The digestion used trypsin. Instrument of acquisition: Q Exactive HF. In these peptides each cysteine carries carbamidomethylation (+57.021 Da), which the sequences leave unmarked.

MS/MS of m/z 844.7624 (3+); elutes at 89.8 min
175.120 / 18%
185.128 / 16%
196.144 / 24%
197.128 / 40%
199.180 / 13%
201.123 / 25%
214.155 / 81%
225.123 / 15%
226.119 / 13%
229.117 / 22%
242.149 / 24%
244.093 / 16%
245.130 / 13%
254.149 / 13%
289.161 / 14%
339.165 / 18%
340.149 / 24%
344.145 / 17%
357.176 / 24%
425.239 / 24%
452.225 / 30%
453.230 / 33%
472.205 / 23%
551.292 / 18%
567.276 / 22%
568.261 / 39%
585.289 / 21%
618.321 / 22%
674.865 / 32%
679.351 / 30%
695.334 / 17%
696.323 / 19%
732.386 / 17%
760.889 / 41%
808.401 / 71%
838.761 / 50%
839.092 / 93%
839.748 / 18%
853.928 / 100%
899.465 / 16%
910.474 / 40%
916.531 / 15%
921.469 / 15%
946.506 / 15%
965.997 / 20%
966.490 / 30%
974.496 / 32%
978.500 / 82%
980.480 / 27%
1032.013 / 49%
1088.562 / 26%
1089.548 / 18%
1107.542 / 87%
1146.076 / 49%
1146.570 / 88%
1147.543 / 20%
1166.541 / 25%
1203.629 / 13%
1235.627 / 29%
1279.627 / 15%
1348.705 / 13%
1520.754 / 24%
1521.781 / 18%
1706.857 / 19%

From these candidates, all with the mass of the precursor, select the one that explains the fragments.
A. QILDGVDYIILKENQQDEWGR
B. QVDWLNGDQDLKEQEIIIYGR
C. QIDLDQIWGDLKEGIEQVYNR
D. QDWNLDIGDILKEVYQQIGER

Option C. For the b and y ions, the match counts are 5 for A, 1 for B, 26 for C and 3 for D.

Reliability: 99%
Assigned peaks: 853.928 y14^2, 839.092 precursor-17^3, 1146.570 y19^2 isotope, 1107.542 y9, 978.500 y8, 214.155 a2, 808.401 y6, 838.761 precursor-18^3, 1032.013 y17^2, 1146.076 y19^2, 760.889 y13^2, 910.474 y15^2, 568.261 b5-17, 453.230 b4-17, 974.496 y16^2, 674.865 y11^2, 452.225 y3, 679.351 y5, 1235.627 y10, 1088.562 y18^2, 1166.541 b10-18, 201.123 int(ID-28), 357.176 b3, 1520.754 y13, 242.149 b2, 340.149 b3-17, 472.205 int(DLDQ), 618.321 y10^2, 567.276 b5-18, 229.117 int(ID), 585.289 b5, 965.997 y16-17^2, 696.323 b6-17, 1706.857 y14, 175.120 y1, 339.165 b3-18, 551.292 y4, 1089.548 y9-18, 344.145 int(DLD), 695.334 b6-18, 732.386 y12^2, 244.093 int(DQ), 921.469 y7, 225.123 b2-17, 1279.627 b11-18, 289.161 y2, 1348.705 y11